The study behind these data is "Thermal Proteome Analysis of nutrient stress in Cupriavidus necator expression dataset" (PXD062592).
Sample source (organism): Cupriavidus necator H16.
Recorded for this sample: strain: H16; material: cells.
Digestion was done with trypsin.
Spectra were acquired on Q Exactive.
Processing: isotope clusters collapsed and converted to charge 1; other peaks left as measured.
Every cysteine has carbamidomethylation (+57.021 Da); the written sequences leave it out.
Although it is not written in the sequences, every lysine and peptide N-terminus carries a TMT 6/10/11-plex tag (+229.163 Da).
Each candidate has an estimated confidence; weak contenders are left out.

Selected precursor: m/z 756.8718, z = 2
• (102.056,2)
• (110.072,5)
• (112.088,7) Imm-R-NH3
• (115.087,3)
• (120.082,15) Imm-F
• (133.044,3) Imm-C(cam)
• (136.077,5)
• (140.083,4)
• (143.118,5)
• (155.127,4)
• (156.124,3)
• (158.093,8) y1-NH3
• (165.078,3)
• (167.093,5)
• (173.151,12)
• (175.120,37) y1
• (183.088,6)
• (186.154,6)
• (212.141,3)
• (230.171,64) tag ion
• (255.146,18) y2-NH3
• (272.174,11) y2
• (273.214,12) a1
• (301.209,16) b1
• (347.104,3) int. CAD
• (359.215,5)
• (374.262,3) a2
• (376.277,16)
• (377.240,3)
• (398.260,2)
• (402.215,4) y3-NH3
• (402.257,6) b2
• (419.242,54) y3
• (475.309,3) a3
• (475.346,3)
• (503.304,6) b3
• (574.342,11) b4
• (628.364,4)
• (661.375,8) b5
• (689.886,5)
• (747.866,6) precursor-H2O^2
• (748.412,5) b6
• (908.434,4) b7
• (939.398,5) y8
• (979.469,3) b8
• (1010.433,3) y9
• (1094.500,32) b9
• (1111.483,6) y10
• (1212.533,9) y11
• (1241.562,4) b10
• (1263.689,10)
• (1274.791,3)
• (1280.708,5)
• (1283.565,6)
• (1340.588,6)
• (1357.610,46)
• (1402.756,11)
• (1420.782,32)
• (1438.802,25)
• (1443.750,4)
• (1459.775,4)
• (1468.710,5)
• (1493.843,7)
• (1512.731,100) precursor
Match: ATTASSCADFPR (high, 99%)
PTMs: only the fixed ones | Molecular formula: C60[13C]4H102N17[15N]O22S | Monoisotopic mass: 1511.7241 Da | Precursor error: +3.2 ppm | Bonds covered: 11 of 11 | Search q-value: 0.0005 | Protein match: Glucokinase (glk, Q0JY28) | Position in protein: 2-13 | Measured neutral mass: 1511.729 Da